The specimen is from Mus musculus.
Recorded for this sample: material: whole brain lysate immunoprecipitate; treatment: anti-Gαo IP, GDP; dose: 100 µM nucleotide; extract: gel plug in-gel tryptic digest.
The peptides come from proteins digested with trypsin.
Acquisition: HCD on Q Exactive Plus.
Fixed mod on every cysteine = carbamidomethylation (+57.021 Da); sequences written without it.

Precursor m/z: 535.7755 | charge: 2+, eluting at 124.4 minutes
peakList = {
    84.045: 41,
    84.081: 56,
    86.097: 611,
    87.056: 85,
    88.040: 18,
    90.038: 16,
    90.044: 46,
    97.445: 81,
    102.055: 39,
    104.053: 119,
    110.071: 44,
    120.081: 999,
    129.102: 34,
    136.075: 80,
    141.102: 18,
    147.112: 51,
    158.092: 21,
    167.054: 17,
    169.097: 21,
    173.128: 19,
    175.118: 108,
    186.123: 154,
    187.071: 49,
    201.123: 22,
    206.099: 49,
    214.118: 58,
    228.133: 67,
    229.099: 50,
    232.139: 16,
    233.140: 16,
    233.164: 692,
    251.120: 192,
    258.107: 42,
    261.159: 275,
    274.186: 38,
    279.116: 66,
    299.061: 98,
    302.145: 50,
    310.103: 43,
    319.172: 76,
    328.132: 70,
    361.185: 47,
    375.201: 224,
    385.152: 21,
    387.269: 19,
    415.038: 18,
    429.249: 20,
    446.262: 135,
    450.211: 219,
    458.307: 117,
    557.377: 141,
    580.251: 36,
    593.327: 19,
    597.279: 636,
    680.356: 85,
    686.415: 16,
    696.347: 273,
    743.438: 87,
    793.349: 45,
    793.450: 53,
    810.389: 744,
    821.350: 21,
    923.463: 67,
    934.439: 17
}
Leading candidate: FLNVFMSGR
Confidence in the match: 0.99
Chemical formula: C49H75N13O12S
Calculated monoisotopic mass: 1069.5379 Da
Mass error: -1.3 ppm
Intensity explained: 75%
Cleavages seen: 7 of 8
Source protein: C-Jun-amino-terminal kinase-interacting protein 1 (Mapk8ip1, Q9WVI9)
Taxon: Mus musculus
Measured neutral mass: 1069.536 Da
Peak labels:
86.097	L/I immonium
87.056	N immonium
104.053	M immonium
120.081	F immonium
158.092	y1-NH3
175.118	y1
186.123	internal NV-CO
214.118	internal NV
228.133	internal LN
232.139	y2
233.164	a2
251.120	internal FM-CO
261.159	b2
279.116	internal FM
302.145	y3-NH3
319.172	y3
361.185	internal NVF
375.201	b3
450.211	y4
580.251	y5-NH3
597.279	y5
696.347	y6
810.389	y7